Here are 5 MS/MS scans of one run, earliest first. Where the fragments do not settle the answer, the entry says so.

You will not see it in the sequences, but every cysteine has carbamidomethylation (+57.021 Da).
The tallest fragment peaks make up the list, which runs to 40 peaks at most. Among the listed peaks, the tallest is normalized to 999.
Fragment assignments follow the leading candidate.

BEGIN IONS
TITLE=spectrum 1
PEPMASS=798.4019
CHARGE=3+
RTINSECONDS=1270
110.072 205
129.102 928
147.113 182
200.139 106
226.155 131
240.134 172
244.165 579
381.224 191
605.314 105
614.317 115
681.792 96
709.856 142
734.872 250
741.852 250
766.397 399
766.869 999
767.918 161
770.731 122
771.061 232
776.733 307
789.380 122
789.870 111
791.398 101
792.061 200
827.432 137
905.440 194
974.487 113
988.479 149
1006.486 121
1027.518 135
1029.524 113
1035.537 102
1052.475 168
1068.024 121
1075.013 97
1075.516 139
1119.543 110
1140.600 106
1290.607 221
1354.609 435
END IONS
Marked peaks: y(1) +K 147.113, y(2) +P 244.165, y(3) +H 381.224, y(6) +CLH 791.398, y(7) +N 905.440, y(8) +M[Oxidation] 1052.475, y(17)²⁺ 1068.024, b(5) 614.317, b(8) +RQE 1027.518, b(9) +I 1140.600, b(16)²⁺ 1006.486, b(17)²⁺ +H 1075.013, y(1)-H2O 129.102, y(2)-H2O 226.155, y(8)-CH4SO 988.479, b(2)-H2O 240.134, b(10)-H2O²⁺ 605.314, p-CH4SO³⁺ 776.733, p-H2O³⁺ 792.061, imm. H 110.072, b(17)²⁺ 13C 1075.516
Assignment: EKENIRQEISIM[Oxidation]NCLHHPK isolated at M+1
Conf.: near certain, 99%
Formula: C100H166N32O32S2
Monoisotopic mass: 2391.1787 Da
From protein: Myosin light chain kinase, smooth muscle (MYLK, Q15746)
Measured neutral mass: 2392.184 Da (M+1 peak)
Stretches of unproven order: E1-K2, E3-I5, R6-E8, S10-I11, C14-H16

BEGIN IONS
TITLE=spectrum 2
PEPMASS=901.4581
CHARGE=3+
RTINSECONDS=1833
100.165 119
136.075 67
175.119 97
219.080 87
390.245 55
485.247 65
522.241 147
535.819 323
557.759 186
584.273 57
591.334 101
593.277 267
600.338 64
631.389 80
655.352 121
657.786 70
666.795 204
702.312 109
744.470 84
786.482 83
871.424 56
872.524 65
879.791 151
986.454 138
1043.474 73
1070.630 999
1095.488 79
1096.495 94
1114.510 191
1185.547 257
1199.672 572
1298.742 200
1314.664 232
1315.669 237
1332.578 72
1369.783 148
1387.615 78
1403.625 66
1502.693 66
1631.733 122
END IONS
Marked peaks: y(1) +R 175.119, y(3) +SK 390.245, y(5) +QL 631.389, y(6) +I 744.470, y(7) +Q 872.524, y(9) +PT 1070.630, y(9)²⁺ 535.819, y(10) +E 1199.672, y(10)²⁺ 600.338, y(11) +V 1298.742, y(12) +A 1369.783, b(4) 485.247, b(6) +GL 655.352, b(8) +SE 871.424, b(9) +D 986.454, b(10) +G 1043.474, b(10)²⁺ 522.241, b(11) +A 1114.510, b(11)²⁺ 557.759, b(12) +A 1185.547, b(12)²⁺ 593.277, b(13) +M[Oxidation] 1332.578, b(13)²⁺ 666.795, b(14) +A 1403.625, b(14)²⁺ 702.312, b(15) +V 1502.693, b(16) +E 1631.733, y(10)-H2O²⁺ 591.334, b(11)-H2O 1096.495, b(12)-H2O²⁺ 584.273, b(13)-H2O²⁺ 657.786, p-CH4SO³⁺ 879.791, internal-AM[Oxidation] 219.080
Assignment: RQAEGLSEDGAAM[Oxidation]AVEPTQIQLSKR isolated at M+1
Conf.: near certain, 99%
Formula: C111H189N35O41S
Monoisotopic mass: 2700.3501 Da
From protein: Dystrophin (DMD, P11532)
Measured neutral mass: 2701.352 Da (M+1 peak)
Stretches of unproven order: R1-E4, G5-L6, S7-E8, P17-T18, Q21-L22, S23-K24

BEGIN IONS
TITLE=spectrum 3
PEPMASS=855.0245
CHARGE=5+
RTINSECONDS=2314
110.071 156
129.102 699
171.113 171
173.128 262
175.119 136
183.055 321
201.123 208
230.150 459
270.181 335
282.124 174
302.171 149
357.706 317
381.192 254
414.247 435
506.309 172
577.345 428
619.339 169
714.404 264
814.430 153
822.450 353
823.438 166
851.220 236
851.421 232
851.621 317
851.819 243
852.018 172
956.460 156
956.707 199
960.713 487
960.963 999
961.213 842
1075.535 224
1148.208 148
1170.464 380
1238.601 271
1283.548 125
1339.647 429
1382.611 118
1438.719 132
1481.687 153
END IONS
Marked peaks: y(1) +R 175.119, y(4) +FAI 506.309, y(5) +A 577.345, y(6) +H 714.404, y(6)²⁺ 357.706, y(7)²⁺ +I 414.247, y(14)²⁺ 814.430, b(2) +SL 201.123, b(3) +T 302.171, b(31)³⁺ 1148.208, a(2) 173.128, p-NH3⁵⁺ 851.220, imm. H 110.071, p-NH3⁵⁺ 13C 851.421, p-NH3⁵⁺ 13C2 851.621, p-NH3⁵⁺ 13C3 851.819
Assignment: SLTKPLAENEEGEKQSEAENTEQVNKNSIEDIHAFAIR isolated at M+2
Conf.: toss-up, 50%
Measured neutral mass: 4270.086 Da (M+2 peak)

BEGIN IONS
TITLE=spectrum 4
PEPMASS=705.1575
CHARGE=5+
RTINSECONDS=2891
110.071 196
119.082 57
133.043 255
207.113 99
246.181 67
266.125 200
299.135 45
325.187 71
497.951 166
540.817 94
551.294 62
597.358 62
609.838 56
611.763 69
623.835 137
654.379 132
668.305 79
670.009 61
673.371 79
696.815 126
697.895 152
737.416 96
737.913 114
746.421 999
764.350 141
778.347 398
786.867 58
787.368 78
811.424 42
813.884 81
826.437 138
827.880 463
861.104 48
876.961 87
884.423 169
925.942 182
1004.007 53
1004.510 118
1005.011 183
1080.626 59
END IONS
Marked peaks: y(2) +VK 246.181, y(11) 1080.626, y(11)²⁺ 540.817, y(12)²⁺ +L 597.358, y(13)²⁺ +N 654.379, y(14)²⁺ +S 697.895, y(15)²⁺ +P 746.421, y(15)³⁺ 497.951, y(16)²⁺ +C 826.437, y(16)³⁺ 551.294, y(17)²⁺ +T 876.961, b(3) +AGH 266.125, b(10)²⁺ 611.763, b(11)²⁺ +L 668.305, b(12)²⁺ +G 696.815, b(13)²⁺ +Y 778.347, b(14)²⁺ +V 827.880, b(15)²⁺ +L 884.423, y(15)-H2O²⁺ 737.416, y(15)-NH3²⁺ 737.913, b(16)-H2O²⁺ 925.942, internal-PSN 299.135, imm. H 110.071, imm. C(cam) 133.043
Assignment: AGHPFM[Oxidation]WNQHLGYVLTCPSNLGTGLRGGVHVK isolated at M+2
Conf.: toss-up, 60%
Also possible: AGHPFMW[Oxidation]NQHLGYVLTCPSNLGTGLRGGVHVK isolated at M+2 - long shot, 25%
The fragments leave the site open.
From protein: Creatine kinase M-type (CKM, P06732)
Measured neutral mass: 3520.751 Da (M+2 peak)

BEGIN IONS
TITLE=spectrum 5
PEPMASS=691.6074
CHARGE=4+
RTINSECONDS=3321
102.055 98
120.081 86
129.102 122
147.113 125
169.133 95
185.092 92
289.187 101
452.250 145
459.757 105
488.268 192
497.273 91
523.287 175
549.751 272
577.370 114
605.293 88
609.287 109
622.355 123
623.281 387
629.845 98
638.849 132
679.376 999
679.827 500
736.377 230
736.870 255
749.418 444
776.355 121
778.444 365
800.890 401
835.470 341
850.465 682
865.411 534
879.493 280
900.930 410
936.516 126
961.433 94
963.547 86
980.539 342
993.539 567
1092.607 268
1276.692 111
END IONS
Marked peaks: y(1) +K 147.113, y(5) 577.370, y(5)²⁺ 289.187, y(7) +GD 749.418, y(8) +T 850.465, y(9) +I 963.547, b(6) 776.355, b(8) +GQ 961.433, b(9)²⁺ +H 549.751, b(10)²⁺ +F 623.281, b(11)²⁺ +I 679.827, b(13)²⁺ +LE 800.890, b(14)²⁺ +E 865.411, b(15)²⁺ +A 900.930, y(1)-H2O 129.102, a(1) 102.055, imm. F 120.081
Assignment: EVREFN[Deamidated]GQHFILEEAITGDFALVK
Conf.: very likely, 90%
Formula: C126H191N31O39
Monoisotopic mass: 2762.3915 Da
From protein: Succinyl-CoA:3-ketoacid coenzyme A transferase 1, mitochondrial (OXCT1, P55809)
Measured neutral mass: 2762.400 Da
Stretches of unproven order: E1-N6, G7-Q8, L12-E13, G18-D19, F20-V23

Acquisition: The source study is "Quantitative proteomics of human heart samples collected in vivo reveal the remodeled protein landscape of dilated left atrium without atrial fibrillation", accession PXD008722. The analysed material came from Homo sapiens. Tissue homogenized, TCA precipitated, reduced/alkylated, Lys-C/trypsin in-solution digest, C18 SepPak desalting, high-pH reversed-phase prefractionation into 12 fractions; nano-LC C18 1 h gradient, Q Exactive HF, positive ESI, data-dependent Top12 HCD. Recorded for this sample: material: right atrium biopsy; clinical group: mitral valve regurgitation; fraction: 7. Enzymatic digestion was performed using trypsin. Peptide fragmentation: HCD.